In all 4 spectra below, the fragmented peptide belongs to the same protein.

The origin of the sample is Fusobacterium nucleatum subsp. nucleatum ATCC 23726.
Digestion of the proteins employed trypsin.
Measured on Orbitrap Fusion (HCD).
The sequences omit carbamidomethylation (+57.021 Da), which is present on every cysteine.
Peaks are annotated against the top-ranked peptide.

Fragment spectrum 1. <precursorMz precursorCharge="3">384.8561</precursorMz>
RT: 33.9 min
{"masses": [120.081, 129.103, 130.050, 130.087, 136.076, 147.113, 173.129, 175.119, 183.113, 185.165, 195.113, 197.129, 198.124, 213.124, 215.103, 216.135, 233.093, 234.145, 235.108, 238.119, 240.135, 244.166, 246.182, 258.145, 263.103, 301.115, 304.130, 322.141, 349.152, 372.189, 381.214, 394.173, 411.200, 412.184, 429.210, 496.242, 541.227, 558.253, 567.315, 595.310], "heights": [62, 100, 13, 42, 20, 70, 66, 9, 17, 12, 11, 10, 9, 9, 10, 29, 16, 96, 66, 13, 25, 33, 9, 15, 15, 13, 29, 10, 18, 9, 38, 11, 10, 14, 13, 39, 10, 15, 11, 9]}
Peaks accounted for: 147.113 = y1 +K, 234.145 = y2 +S, 381.214 = y3 +F, 496.242 = y4 +D, 595.310 = y5 +V, 258.145 = b2 +KE, 372.189 = b3 +N, 429.210 = b4 +G, 558.253 = b5 +E, 129.103 = y1-H2O, 130.087 = y1-NH3, 216.135 = y2-H2O, 240.135 = b2-H2O, 411.200 = b4-H2O, 412.184 = b4-NH3, 541.227 = b5-NH3, 215.103 = internal VD, 235.108 = internal FS, 263.103 = internal DF, 301.115 = internal ENG, 120.081 = immonium F
Ranked matches: {"KENGEVDFSK": "firm"}

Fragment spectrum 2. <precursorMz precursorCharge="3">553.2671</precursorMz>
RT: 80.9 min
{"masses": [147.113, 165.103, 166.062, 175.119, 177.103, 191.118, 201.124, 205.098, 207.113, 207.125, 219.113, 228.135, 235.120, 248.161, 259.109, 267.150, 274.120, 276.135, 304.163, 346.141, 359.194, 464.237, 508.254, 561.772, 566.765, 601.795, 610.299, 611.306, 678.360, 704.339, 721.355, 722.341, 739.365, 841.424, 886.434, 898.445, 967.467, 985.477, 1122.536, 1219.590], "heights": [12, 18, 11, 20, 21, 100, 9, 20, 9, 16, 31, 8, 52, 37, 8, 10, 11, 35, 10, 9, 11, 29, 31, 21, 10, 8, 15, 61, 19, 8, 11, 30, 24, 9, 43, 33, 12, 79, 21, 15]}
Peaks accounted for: 175.119 = y1 +R, 304.163 = y2 +E, 508.254 = y4 +GF, 678.360 = y6 +GL, 841.424 = y7 +Y, 898.445 = y8 +G, 985.477 = y9 +S, 1122.536 = y10 +H, 561.772 = y10 2+, 1219.590 = y11 +P, 610.299 = y11 2+, 205.098 = b2 +FG, 967.467 = y9-H2O, 274.120 = b3-H2O, 566.765 = b11-H2O 2+, 177.103 = a2, 228.135 = internal GLG
Ranked matches: {"FGSFPHSGYGLGFER": "good"}

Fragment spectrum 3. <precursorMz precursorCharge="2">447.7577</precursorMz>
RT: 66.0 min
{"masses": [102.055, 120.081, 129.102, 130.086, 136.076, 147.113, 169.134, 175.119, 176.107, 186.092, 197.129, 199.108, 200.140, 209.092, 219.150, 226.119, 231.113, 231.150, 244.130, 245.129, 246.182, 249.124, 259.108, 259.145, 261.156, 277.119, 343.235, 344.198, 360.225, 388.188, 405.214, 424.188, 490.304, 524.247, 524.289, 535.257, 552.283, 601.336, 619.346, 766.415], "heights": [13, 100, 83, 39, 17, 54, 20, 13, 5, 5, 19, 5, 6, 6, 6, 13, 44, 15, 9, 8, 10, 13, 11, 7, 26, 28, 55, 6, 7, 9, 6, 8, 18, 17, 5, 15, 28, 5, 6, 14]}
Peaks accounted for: 147.113 = y1 +K, 246.182 = y2 +V, 343.235 = y3 +P, 490.304 = y4 +F, 619.346 = y5 +E, 766.415 = y6 +F, 405.214 = b3 +KFE, 552.283 = b4 +F, 129.102 = y1-H2O, 130.086 = y1-NH3, 601.336 = y5-H2O, 259.145 = b2-NH3, 388.188 = b3-NH3, 535.257 = b4-NH3, 524.289 = a4, 169.134 = internal PV-CO, 197.129 = internal PV, 245.129 = internal FP, 249.124 = internal FE-CO, 259.108 = internal FE-H2O, 277.119 = internal FE, 344.198 = internal FPV, 424.188 = internal FEF, 102.055 = immonium E, 120.081 = immonium F
Ranked matches: {"KFEFPVK": "firm"}

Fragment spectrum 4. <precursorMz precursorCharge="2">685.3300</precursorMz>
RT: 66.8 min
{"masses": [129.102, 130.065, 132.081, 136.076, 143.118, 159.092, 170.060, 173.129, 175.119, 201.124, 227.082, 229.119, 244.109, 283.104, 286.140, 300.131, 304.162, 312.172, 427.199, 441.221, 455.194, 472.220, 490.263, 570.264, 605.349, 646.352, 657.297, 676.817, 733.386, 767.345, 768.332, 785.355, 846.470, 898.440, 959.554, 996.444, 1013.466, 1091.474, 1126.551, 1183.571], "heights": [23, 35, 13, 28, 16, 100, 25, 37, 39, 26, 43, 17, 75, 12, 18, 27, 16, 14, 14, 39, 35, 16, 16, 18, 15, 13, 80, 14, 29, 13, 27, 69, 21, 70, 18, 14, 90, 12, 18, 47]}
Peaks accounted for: 175.119 = y1 +R, 304.162 = y2 +E, 441.221 = y3 +H, 570.264 = y4 +E, 657.297 = y5 +S, 785.355 = y6 +Q, 898.440 = y7 +L, 1013.466 = y8 +D, 1126.551 = y9 +I, 1183.571 = y10 +G, 244.109 = b2 +WG, 472.220 = b4 +ID, 767.345 = y6-H2O, 768.332 = y6-NH3, 996.444 = y8-NH3, 676.817 = precursor-NH3 2+, 201.124 = internal ID-CO, 229.119 = internal ID, 286.140 = internal GID, 159.092 = immonium W
Ranked matches: {"WGIDLQSEHER": "firm"}

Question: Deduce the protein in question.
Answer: Asparagine--tRNA ligase (asnS, Q8RH70).

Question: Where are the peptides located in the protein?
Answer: KENGEVDFSK (185-194), KFEFPVK (321-327), WGIDLQSEHER (328-338), FGSFPHSGYGLGFER (421-435).

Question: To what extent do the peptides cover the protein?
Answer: In residues: 43 of 461, or 9%.